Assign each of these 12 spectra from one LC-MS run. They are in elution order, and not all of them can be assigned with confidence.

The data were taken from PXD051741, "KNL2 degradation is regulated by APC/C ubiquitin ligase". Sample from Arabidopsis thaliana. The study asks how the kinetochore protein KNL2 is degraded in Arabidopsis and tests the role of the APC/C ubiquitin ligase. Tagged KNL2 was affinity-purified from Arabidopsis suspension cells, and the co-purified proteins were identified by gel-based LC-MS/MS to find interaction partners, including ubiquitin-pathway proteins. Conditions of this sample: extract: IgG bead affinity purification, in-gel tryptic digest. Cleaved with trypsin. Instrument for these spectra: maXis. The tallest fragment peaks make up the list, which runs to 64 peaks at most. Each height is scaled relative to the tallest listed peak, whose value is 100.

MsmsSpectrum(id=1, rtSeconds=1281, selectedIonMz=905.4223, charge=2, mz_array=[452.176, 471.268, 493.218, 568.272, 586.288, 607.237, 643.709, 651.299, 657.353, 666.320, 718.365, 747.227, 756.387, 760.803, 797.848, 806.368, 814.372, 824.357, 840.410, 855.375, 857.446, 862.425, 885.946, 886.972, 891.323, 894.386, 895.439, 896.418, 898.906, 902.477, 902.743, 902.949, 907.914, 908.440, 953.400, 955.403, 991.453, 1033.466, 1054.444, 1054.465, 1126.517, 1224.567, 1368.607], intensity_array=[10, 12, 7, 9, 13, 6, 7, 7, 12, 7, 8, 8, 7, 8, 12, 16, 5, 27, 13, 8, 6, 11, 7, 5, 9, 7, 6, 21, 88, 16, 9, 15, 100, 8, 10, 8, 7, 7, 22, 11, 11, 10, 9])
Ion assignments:
- 824.357: y8
- 953.400: y9 +E
- 1054.444: y10 +T
- 1224.567: y12 +VA
- 1368.607: y14 +GS
- 806.368: y16++ +QD
- 586.288: b6
- 756.387: b8 +VA
- 857.446: b9 +T
- 797.848: y16-NH3++
- 568.272: b6-H2O
- 840.410: b9-NH3
- 896.418: p-H2O++
Candidate: VVQDGSVATESSSSEEAK
Probability: 90%

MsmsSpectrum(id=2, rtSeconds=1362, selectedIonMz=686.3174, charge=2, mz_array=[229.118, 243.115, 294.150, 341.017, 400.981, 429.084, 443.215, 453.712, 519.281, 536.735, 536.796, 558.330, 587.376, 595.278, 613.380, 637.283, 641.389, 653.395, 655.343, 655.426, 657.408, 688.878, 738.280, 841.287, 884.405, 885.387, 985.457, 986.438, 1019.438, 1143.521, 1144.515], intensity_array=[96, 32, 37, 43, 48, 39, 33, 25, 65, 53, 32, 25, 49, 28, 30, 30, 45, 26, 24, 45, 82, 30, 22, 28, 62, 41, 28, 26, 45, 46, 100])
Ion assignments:
- 519.281: y4
- 884.405: y7 +SDY
- 985.457: y8 +T
- 536.735: y9++ +S
- 1143.521: y10 +A
- 229.118: b2 +VE
Candidate: VEASTSDYDKEK
Probability: 85%

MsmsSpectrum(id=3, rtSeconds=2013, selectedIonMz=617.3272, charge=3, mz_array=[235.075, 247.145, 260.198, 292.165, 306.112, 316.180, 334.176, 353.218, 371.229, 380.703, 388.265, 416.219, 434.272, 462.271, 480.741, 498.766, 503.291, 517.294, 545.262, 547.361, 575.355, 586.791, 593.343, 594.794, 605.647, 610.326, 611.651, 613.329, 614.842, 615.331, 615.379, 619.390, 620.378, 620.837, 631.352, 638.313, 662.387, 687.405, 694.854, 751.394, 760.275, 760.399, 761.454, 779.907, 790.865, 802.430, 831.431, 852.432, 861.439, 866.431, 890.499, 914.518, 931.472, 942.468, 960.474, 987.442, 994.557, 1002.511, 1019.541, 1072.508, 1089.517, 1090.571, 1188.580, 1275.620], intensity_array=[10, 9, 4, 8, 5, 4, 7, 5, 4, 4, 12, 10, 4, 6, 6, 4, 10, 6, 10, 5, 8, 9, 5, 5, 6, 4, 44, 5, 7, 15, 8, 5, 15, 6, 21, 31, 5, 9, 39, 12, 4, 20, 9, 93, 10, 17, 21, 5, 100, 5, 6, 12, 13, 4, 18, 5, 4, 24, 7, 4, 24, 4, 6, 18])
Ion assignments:
- 388.265: y3 +AK[Methyl]R
- 503.291: y4 +D
- 631.352: y5 +Q
- 316.180: y5++
- 760.399: y6 +E
- 380.703: y6++
- 831.431: y7 +A
- 416.219: y7++
- 960.474: y8 +E
- 480.741: y8++
- 1089.517: y9 +E
- 545.262: y9++
- 1188.580: y10 +V
- 594.794: y10++
- 1275.620: y11 +S
- 638.313: y11++
- 694.854: y12++ +L
- 751.394: y13++ +L
- 779.907: y14++ +G
- 861.439: y15++ +Y
- 292.165: b2 +KY
- 462.271: b4 +GL
- 575.355: b5 +L
- 662.387: b6 +S
- 761.454: b7 +V
- 890.499: b8 +E
- 1019.541: b9 +E
- 1090.571: b10 +A
- 942.468: y8-H2O
- 852.432: y15-H2O++
- 1002.511: b9-NH3
- 547.361: a5
- 611.651: p-NH3+++
- 334.176: internal-YGL
- 371.229: internal-GLLS
Candidate: KYGLLSVEEAEQDAK[Methyl]R
Probability: 70%
Not ruled out: KYGLLSVEEAEQDAKR[Methyl], 15%
Too few site-determining ions to place the modification firmly.

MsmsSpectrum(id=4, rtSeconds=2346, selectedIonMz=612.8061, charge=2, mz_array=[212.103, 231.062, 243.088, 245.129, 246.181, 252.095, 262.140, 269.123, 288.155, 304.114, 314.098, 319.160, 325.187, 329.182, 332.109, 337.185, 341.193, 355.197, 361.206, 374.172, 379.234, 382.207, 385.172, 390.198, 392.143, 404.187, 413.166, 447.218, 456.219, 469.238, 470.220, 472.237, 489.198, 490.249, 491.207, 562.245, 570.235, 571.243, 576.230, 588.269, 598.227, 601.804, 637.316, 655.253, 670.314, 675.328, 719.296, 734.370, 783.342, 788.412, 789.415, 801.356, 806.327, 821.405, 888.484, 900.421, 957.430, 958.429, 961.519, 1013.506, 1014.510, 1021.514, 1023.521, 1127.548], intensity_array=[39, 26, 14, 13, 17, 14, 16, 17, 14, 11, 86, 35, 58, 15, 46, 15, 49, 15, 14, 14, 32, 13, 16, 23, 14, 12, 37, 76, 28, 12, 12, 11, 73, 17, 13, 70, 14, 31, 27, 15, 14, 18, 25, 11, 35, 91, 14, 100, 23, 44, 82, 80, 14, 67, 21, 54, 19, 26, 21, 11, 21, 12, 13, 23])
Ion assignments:
- 341.193: y3 +HGK
- 456.219: y4 +D
- 571.243: y5 +D
- 670.314: y6 +V
- 801.356: y7 +M
- 900.421: y8 +V
- 1013.506: y9 +L
- 1127.548: y10 +N
- 212.103: b2 +PN
- 325.187: b3 +L
- 783.342: y7-H2O
Candidate: PNLVMVDDHGK
Probability: 99%

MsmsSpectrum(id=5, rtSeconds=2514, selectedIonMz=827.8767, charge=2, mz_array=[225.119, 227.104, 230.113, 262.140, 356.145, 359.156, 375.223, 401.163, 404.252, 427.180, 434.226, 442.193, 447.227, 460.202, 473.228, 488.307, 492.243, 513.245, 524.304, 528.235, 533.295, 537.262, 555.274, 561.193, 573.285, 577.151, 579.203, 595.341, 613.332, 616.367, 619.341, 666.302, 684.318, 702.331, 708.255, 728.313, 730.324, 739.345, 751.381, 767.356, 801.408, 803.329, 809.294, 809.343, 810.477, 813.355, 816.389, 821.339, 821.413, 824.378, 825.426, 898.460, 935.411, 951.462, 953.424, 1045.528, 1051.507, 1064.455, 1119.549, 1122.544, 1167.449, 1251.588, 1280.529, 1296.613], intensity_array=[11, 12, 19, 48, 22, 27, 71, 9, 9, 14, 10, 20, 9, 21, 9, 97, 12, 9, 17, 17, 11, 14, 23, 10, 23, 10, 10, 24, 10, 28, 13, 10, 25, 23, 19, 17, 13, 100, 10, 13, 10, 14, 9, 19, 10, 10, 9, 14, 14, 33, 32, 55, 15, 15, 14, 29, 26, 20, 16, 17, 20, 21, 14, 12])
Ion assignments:
- 262.140: y2 +DK
- 375.223: y3 +I
- 488.307: y4 +L
- 616.367: y5 +Q
- 767.356: y6 +C[Trioxidation]
- 824.378: y7 +G
- 953.424: y8 +E
- 1296.613: y11 +TLE
- 230.113: b2 +TQ
- 359.156: b3 +E
- 460.202: b4 +T
- 573.285: b5 +L
- 702.331: b6 +E
- 1167.449: b10
- 1280.529: b11 +L
- 935.411: y8-H2O
- 1064.455: y9-H2O
- 442.193: b4-H2O
- 555.274: b5-H2O
- 684.318: b6-H2O
- 813.355: b7-H2O
Candidate: TQETLEEGC[Trioxidation]QLIDK
Probability: 90%

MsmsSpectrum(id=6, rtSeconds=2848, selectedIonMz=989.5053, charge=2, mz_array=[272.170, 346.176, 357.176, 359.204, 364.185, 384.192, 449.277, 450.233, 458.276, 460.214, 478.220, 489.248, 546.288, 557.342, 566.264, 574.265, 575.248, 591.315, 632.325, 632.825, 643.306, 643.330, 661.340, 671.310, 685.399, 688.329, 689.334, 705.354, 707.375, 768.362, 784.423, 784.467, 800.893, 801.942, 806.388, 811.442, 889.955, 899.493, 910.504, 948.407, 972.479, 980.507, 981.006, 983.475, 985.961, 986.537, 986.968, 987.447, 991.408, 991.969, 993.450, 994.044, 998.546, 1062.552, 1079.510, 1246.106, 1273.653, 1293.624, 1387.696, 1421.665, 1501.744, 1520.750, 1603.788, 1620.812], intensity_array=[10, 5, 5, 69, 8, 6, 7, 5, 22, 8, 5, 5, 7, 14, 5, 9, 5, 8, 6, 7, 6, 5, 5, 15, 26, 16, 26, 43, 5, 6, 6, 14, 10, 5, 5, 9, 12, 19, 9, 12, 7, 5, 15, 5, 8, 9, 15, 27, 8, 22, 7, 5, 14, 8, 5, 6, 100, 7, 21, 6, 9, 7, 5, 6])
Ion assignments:
- 272.170: y2 +PR
- 359.204: y3 +S
- 458.276: y4 +V
- 557.342: y5 +V
- 685.399: y6 +Q
- 784.467: y7 +V
- 899.493: y8 +D
- 1062.552: y9 +Y
- 1273.653: y11 +PN
- 1387.696: y12 +N
- 1501.744: y13 +N
- 364.185: b3 +LSY
- 591.315: b5 +LN
- 705.354: b6 +N
- 1079.510: b9 +PNY
- 1293.624: b11 +DV
- 1421.665: b12 +Q
- 1520.750: b13 +V
- 346.176: b3-H2O
- 688.329: b6-NH3
- 980.507: p-H2O++
- 981.006: p-NH3++
Candidate: LSYLNNPNYDVQVVSPR
Probability: 99%

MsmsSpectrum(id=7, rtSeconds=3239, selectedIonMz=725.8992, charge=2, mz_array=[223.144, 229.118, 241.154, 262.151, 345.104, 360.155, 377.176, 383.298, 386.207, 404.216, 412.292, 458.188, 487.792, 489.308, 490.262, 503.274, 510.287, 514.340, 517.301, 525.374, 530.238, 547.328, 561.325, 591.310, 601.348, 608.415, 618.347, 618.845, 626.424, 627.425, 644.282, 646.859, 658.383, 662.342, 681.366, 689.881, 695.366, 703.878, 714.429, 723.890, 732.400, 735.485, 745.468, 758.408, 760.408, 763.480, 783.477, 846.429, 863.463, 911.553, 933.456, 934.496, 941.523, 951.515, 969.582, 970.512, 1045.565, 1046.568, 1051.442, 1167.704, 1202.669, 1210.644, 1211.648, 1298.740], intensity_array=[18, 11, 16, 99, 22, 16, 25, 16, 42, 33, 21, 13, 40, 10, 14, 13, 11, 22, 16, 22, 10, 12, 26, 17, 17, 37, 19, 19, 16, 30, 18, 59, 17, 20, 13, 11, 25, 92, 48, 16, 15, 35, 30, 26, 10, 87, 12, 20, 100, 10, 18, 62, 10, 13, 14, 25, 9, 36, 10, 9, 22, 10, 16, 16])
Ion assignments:
- 510.287: y4
- 695.366: y6 +GQ
- 863.463: y8 +PA
- 934.496: y9 +A
- 1210.644: y11 +YI
- 241.154: b2 +[Delta:H(2)C(2)]-IT
- 404.216: b3 +Y
- 517.301: b4 +I
- 941.523: b9
- 846.429: y8-NH3
- 223.144: b2-H2O
- 386.207: b3-H2O
- 489.308: a4
Candidate: [Delta:H(2)C(2)]-ITYIAPAGQYSLK
Probability: 85%

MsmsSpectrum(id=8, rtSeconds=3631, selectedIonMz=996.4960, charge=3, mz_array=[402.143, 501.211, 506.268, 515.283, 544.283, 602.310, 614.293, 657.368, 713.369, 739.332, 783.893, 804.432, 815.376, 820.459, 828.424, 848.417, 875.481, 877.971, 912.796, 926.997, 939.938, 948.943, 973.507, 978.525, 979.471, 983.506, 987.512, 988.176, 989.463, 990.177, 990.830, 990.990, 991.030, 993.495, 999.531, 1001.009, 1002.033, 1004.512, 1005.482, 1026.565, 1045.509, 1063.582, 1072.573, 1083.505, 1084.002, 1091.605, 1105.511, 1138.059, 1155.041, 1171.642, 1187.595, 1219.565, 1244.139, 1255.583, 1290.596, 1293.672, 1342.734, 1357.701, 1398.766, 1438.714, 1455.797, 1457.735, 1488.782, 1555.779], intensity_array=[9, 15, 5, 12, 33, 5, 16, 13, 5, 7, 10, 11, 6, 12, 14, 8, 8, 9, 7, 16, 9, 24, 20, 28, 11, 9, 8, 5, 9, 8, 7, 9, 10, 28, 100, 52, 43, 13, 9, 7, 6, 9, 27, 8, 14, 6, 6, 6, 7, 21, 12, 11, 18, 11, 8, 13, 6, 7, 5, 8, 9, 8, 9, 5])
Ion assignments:
- 820.459: y8
- 978.525: y10 +GT
- 1091.605: y11 +I
- 1293.672: y13 +SD
- 1138.059: y21++
- 1187.595: y22++ +V
- 1244.139: y23++ +I
- 1357.701: y26++ +GAV
- 402.143: b4
- 501.211: b5 +V
- 614.293: b6 +I
- 713.369: b7 +V
- 983.506: b9 +NR
- 948.943: b17++
- 1005.482: b18++ +I
- 939.938: b17-H2O++
- 990.830: p-NH3+++
Candidate: [Acetyl]-AC[Carbamidomethyl]GAVIVNRPDELQESDIGTGAGLFEVK
Probability: 35%

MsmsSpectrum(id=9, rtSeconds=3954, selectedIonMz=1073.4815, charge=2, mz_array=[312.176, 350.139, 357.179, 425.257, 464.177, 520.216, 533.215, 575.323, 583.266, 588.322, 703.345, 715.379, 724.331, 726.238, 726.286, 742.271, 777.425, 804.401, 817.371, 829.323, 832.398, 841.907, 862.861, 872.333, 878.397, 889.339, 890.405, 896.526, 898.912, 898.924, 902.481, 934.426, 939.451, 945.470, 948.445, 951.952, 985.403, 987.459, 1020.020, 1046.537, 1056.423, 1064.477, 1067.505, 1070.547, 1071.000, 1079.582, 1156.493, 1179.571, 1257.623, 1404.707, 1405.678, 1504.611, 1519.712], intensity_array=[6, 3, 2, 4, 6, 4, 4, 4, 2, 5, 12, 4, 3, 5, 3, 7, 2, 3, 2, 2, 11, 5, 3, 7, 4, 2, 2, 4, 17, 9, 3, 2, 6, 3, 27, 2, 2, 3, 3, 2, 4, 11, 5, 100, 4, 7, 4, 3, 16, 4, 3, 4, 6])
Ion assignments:
- 312.176: y2 +HR
- 425.257: y3 +I
- 588.322: y4 +Y
- 703.345: y5 +D
- 832.398: y6 +E
- 945.470: y7 +L
- 1046.537: y8 +T
- 1257.623: y10 +PN
- 1404.707: y11 +F
- 1519.712: y12 +D
- 841.907: y13++ +Y
- 898.912: y14++ +N
- 948.445: y15++ +V
- 350.139: b3 +C[Trioxidation]VV
- 464.177: b4 +N
- 742.271: b6 +YD
- 889.339: b7 +F
- 890.405: y14-NH3++
- 939.451: y15-H2O++
- 1064.477: p-H2O++
Candidate: C[Trioxidation]VVNYDFPNTLEDYIHR
Probability: 90%

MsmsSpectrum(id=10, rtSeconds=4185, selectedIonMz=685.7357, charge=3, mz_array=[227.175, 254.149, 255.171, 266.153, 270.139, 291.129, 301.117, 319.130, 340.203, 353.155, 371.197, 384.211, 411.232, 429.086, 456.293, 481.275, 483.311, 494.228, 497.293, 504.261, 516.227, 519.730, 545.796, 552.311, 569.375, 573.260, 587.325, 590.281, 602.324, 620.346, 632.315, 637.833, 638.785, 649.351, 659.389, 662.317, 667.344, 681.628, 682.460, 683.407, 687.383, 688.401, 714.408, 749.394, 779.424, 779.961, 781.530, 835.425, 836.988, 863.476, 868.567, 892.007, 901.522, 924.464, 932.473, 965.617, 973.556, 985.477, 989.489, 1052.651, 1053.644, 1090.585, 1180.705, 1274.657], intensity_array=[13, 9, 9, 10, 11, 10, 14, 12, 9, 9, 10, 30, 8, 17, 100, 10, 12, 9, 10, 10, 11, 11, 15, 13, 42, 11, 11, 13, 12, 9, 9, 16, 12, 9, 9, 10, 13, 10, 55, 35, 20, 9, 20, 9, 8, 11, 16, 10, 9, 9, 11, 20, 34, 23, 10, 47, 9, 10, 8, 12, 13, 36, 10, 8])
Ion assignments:
- 456.293: y4
- 569.375: y5 +I
- 682.460: y6 +L
- 781.530: y7 +V
- 868.567: y8 +S
- 965.617: y9 +P
- 483.311: y9++
- 1052.651: y10 +S
- 1180.705: y11 +Q
- 659.389: y12++ +H
- 779.961: y14++ +LQ
- 255.171: b2 +[Acetyl]-LV
- 384.211: b3 +E
- 497.293: b4 +L
- 1090.585: b9
- 545.796: b9++
- 1274.657: b11 +PS
- 637.833: b11++
- 687.383: b12++ +V
- 714.408: y13-H2O++
- 892.007: y16-H2O++
- 227.175: a2
- 353.155: internal-HQS
Candidate: [Acetyl]-LVELLQHQSPSVLIPALR
Probability: 75%

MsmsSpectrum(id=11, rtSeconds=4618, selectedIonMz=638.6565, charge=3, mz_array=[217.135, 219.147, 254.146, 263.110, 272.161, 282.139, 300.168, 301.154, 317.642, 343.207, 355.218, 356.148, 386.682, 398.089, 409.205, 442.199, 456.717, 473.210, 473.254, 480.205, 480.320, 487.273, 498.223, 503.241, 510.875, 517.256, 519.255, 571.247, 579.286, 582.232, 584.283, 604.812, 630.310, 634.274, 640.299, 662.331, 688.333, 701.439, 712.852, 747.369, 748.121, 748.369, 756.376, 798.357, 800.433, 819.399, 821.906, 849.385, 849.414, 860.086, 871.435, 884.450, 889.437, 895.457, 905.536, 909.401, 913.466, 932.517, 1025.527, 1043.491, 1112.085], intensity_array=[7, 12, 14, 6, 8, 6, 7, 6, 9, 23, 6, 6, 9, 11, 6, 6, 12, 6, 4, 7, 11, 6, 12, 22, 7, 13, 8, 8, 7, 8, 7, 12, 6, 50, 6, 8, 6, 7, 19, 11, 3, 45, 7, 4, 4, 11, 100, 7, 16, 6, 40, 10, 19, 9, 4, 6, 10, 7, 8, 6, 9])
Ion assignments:
- 343.207: y3 +APR
- 503.241: y4 +C[Carbamidomethyl]
- 634.274: y5 +M
- 317.642: y5++
- 747.369: y6 +L
- 889.437: y8 +AA
- 662.331: y12++
- 712.852: y13++ +T
- 748.369: y14++ +A
- 821.906: y15++ +F
- 871.435: y16++ +V
- 272.161: b3 +ATV
- 1025.527: b10
- 913.466: y17-NH3++
- 254.146: b3-H2O
Candidate: ATVFATDAILAALMC[Carbamidomethyl]APR with a sodium ion in place of a proton (+21.982 Da) (unlocalised)
Probability: 90%

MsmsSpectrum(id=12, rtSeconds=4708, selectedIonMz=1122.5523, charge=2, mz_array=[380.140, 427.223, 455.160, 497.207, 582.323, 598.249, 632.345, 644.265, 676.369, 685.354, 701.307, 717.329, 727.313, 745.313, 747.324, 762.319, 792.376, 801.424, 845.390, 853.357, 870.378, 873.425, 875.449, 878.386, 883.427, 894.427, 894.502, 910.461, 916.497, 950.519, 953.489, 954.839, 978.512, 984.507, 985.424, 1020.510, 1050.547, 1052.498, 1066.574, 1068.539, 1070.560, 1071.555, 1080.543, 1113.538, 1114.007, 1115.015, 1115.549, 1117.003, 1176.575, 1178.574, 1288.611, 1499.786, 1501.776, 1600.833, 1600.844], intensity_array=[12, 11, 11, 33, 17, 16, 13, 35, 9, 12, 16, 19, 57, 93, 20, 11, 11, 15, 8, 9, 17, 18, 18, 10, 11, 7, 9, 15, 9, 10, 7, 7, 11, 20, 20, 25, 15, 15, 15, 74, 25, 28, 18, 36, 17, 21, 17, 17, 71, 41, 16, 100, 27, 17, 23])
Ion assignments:
- 632.345: y6
- 792.376: y7 +C[Carbamidomethyl]
- 1176.575: y11
- 1499.786: y14 +PLL
- 1600.833: y15 +T
- 497.207: b4
- 644.265: b5 +F
- 745.313: b6 +T
- 1068.539: b9 +PLL
- 727.313: b6-H2O
- 1050.547: b9-H2O
- 1113.538: p-H2O++
Candidate: N[Deamidated]YFAFTPLLPSVTC[Carbamidomethyl]GTVEAR
Probability: 70%